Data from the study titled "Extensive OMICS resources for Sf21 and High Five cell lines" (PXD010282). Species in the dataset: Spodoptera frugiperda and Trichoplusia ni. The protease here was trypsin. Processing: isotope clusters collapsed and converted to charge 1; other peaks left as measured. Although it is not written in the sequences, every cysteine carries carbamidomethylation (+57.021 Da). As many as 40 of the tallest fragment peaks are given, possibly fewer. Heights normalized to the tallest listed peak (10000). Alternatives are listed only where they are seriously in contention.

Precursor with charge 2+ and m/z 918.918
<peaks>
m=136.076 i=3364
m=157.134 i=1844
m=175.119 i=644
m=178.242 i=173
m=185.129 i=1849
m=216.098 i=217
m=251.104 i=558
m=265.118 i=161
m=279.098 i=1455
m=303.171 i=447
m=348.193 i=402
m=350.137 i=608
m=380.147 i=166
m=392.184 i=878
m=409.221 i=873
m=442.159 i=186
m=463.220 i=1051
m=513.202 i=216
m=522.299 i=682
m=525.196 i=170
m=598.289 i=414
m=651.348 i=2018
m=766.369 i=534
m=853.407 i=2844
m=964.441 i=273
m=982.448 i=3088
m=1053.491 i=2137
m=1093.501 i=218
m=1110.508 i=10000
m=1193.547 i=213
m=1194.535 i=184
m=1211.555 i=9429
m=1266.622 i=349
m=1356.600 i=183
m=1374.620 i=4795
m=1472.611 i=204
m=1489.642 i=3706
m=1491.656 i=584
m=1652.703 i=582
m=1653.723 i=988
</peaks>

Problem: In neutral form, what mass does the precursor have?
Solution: 1835.821 Da, i.e. (m/z − 1.00728) × 2.

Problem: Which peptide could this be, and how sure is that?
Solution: ALYDYTGAESDELSFR
Posterior probability: 99%

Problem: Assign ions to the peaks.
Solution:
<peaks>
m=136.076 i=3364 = imm Y
m=157.134 i=1844 = a2
m=175.119 i=644 = y1
m=178.242 i=173 = ?
m=185.129 i=1849 = b2
m=216.098 i=217 = ?
m=251.104 i=558 = internal YD-CO
m=265.118 i=161 = internal YT
m=279.098 i=1455 = internal YD
m=303.171 i=447 = ?
m=348.193 i=402 = b3
m=350.137 i=608 = ?
m=380.147 i=166 = internal DYT
m=392.184 i=878 = internal LYD
m=409.221 i=873 = y3
m=442.159 i=186 = internal YDY
m=463.220 i=1051 = b4
m=513.202 i=216 = ?
m=522.299 i=682 = y4
m=525.196 i=170 = ?
m=598.289 i=414 = ?
m=651.348 i=2018 = y5
m=766.369 i=534 = y6
m=853.407 i=2844 = y7
m=964.441 i=273 = y8-H2O
m=982.448 i=3088 = y8
m=1053.491 i=2137 = y9
m=1093.501 i=218 = ?
m=1110.508 i=10000 = y10
m=1193.547 i=213 = y11-H2O
m=1194.535 i=184 = y11-NH3
m=1211.555 i=9429 = y11
m=1266.622 i=349 = ?
m=1356.600 i=183 = y12-H2O
m=1374.620 i=4795 = y12
m=1472.611 i=204 = y13-NH3
m=1489.642 i=3706 = y13
m=1491.656 i=584 = ?
m=1652.703 i=582 = y14
m=1653.723 i=988 = ?
</peaks>

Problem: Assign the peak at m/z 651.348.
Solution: Peak m/z 651.348 -> y5: the last 5 residues (ELSFR), charge 1+.